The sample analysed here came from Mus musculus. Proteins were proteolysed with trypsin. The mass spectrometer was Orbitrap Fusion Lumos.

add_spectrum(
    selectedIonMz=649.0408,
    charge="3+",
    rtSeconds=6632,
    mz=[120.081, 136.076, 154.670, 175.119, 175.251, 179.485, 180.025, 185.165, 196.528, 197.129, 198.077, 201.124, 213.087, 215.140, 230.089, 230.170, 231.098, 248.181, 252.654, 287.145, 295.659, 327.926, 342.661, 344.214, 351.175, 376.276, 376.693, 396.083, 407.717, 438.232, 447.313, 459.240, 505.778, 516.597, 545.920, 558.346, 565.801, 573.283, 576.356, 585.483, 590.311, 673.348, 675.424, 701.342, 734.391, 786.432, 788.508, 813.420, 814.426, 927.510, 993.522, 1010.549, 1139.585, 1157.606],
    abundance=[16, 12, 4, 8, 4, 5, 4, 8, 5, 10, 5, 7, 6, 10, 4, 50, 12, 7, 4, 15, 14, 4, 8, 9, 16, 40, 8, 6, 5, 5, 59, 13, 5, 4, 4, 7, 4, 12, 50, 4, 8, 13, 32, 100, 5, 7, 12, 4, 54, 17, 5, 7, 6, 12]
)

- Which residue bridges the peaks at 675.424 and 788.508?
  The residue matching the gap of 113.084 is leucine or isoleucine (L/I), residue mass 113.084.

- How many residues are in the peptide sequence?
  It has 13 residues.

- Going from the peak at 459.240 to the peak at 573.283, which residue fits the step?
  Here the gap is 114.043, a match for asparagine (N) with its residue mass of 114.043.

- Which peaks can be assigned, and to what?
  376.276 -> y1 +K[TMT6plex]; 447.313 -> y2 +A; 576.356 -> y3 +E; 675.424 -> y4 +V; 788.508 -> y5 +I; 344.214 -> b1 +[TMT6plex]-N; 459.240 -> b2 +D; 573.283 -> b3 +N; 701.342 -> b4 +Q; 814.426 -> b5 +I; 927.510 -> b6 +L; 1157.606 -> b8 +TE; 558.346 -> y3-H2O; 1010.549 -> b7-H2O; 1139.585 -> b8-H2O; 673.348 -> a4; 786.432 -> a5; 197.129 -> int LT-H2O; 213.087 -> int TE-H2O; 215.140 -> int LT; 231.098 -> int TE; 230.170 -> whole tag

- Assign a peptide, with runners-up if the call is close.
  1. [TMT6plex]-NDNQILTEIVEAK[TMT6plex] - 0.99

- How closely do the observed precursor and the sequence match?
  The computed m/z is 649.0384; the error is therefore +3.7 ppm.

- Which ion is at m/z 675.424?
  m/z 675.424 = y4; the last 4 residues (VEAK), charge 1+.

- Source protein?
  Protein O-GlcNAcase (Oga, Q9EQQ9), residues 479 to 491.

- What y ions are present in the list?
  y1, y2, y3, y4 and y5.